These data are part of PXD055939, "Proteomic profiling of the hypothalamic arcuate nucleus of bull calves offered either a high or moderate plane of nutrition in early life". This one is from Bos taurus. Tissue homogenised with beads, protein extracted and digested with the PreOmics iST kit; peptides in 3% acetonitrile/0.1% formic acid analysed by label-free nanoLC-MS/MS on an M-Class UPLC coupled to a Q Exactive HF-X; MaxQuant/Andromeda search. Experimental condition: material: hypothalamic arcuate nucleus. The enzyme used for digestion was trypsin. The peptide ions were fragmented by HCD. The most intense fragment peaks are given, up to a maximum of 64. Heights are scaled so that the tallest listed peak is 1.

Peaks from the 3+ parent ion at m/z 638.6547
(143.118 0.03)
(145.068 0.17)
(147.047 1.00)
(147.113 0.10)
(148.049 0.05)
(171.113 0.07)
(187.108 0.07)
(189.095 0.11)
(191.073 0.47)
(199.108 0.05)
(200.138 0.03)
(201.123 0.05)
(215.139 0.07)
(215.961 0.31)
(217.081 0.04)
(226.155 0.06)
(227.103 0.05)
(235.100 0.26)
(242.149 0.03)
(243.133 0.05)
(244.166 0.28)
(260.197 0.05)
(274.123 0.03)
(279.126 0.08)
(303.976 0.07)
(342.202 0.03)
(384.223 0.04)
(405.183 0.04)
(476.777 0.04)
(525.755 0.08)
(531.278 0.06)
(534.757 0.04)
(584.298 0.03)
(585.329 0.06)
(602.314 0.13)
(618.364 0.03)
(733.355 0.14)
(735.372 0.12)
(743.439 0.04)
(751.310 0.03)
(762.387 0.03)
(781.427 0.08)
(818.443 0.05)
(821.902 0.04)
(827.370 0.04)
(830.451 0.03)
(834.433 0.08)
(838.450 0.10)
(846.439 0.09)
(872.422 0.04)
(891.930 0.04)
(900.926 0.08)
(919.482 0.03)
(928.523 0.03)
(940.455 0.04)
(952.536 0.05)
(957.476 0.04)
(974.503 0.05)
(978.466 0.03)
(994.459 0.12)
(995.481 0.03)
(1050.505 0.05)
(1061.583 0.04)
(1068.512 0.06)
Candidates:
1. LGTAMSHEIQLMAEGTPK (99%)
Mods: none
Elemental formula: C81H136N22O27S2
Intensity explained: 29%
Source protein: Neural cell adhesion molecule L1 (L1CAM, A0A3Q1MLS9)
Protein's organism: Bos taurus
Fragment ions: a2 at 143.118, y1 at 147.113, b2 at 171.113, y2-H2O at 226.155, y2 at 244.166, y4-H2O at 384.223, b8-H2O 2+ at 405.183, b10-H2O 2+ at 525.755, y5 at 531.278, b10 2+ at 534.757, y6-H2O at 584.298, y6 at 602.314, y7 at 733.355, y15 2+ at 821.902, b8 at 827.370, y8 at 846.439, y16 2+ at 872.422, y17-H2O 2+ at 891.930, y17 2+ at 900.926, b9 at 940.455, y9-NH3 at 957.476, y9 at 974.503, b10-H2O at 1050.505, b10 at 1068.512